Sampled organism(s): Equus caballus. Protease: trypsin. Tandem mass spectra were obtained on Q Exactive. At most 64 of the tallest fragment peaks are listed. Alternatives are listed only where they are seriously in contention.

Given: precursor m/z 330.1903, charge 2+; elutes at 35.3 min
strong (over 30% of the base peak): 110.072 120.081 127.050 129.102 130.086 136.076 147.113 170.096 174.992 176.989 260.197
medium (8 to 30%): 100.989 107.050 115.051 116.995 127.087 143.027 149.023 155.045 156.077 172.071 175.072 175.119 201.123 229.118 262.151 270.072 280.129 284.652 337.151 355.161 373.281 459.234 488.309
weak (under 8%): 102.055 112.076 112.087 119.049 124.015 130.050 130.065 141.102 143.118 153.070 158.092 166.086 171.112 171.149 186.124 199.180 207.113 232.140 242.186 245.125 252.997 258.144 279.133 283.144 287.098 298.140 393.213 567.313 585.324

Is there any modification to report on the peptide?
No, none.

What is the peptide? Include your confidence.
GGGDILK [confident, 98%]

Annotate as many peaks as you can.
147.113 is y1; 260.197 is y2; 373.281 is y3; 488.309 is y4; 115.051 is b2; 172.071 is b3; 287.098 is b4; 129.102 is y1-H2O; 130.086 is y1-NH3; 242.186 is y2-H2O; 585.324 is y6-NH3

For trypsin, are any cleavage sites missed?
Zero.

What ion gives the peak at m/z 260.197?
Ion: y2. m/z: 260.197. Corresponds to the last 2 residues (LK), charge 1+.

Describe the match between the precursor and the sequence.
The error is +1.6 ppm relative to the theoretical m/z of 330.1898.